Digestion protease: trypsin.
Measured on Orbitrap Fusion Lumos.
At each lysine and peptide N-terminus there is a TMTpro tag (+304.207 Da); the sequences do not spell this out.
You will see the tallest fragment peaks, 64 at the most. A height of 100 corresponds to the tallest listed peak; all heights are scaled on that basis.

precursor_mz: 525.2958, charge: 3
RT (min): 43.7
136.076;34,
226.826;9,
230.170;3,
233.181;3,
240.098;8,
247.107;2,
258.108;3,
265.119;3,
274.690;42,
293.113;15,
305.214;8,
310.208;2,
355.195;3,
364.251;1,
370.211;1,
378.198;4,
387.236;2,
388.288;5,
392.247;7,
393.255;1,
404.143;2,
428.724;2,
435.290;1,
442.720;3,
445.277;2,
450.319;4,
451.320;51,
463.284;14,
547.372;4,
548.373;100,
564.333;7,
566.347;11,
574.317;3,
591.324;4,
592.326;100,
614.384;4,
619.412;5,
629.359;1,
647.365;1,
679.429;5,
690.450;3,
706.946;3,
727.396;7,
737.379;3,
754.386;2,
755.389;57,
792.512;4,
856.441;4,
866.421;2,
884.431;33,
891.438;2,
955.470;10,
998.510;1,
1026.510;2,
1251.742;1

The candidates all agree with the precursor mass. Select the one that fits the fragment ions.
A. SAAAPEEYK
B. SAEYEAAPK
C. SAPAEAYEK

B. Matches among the b and y ions: 4 for A, 13 for B and 3 for C.

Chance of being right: 99%
Fragment ions: 136.08 = immonium Y; 265.12 = int EY-28; 274.69 = y2^2+; 293.11 = int EY; 305.21 = cleaved tag; 310.21 = y3^2+; 364.25 = a1; 392.25 = b1; 435.29 = a2; 445.28 = b2-18; 451.32 = y1; 463.28 = b2; 548.37 = y2; 564.33 = a3; 574.32 = b3-18; 592.33 = b3; 619.41 = y3; 690.45 = y4; 727.40 = a4; 737.38 = b4-18; 755.39 = b4; 856.44 = a5; 866.42 = b5-18; 884.43 = b5; 955.47 = b6; 998.51 = a7; 1026.51 = b7